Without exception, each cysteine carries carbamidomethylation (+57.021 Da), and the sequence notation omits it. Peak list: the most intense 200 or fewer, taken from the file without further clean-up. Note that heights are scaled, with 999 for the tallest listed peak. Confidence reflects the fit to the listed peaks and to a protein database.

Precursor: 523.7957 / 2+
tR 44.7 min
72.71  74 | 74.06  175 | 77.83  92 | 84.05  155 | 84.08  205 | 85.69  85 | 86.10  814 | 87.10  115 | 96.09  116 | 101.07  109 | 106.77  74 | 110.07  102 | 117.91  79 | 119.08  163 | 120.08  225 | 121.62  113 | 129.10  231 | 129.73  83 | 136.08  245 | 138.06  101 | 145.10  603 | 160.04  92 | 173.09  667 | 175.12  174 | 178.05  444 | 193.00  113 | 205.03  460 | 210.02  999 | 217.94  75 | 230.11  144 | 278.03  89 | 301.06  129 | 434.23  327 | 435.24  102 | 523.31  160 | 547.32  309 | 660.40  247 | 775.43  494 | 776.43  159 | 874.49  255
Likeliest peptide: TAVDLLTTGR, 99%
Modifications: none | Formula: C44H79N13O16 | Theoretical neutral mass: 1045.5768 Da | Error: +0.1 ppm | Intensity explained: 47% | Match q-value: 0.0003 | Source protein: 6-methylsalicylate decarboxylase (ASPBRDRAFT_119215, A0A1L9URW6) | Location: 185-194 | Species: Aspergillus brasiliensis | Measured neutral mass: 1045.577 Da | Order not shown by the fragments: T1-A2, T7-G9
Peak assignments: 74.06 a_1, 86.10 imm(L/I), 87.10 imm(L/I) iso1, 145.10 a_2, 173.09 b_2, 175.12 y_1, 434.23 y_4, 435.24 y_4 iso1, 547.32 y_5, 660.40 y_6, 775.43 y_7, 776.43 y_7 iso1, 874.49 y_8

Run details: The biological source of the sample is Aspergillus brasiliensis CBS 101740. Conditions of this sample: strain: CBS 101740; material: conidia; treatment: pulsed light; dose: 1.24 J/cm2. The protease here was trypsin. Data were collected on Q Exactive HF.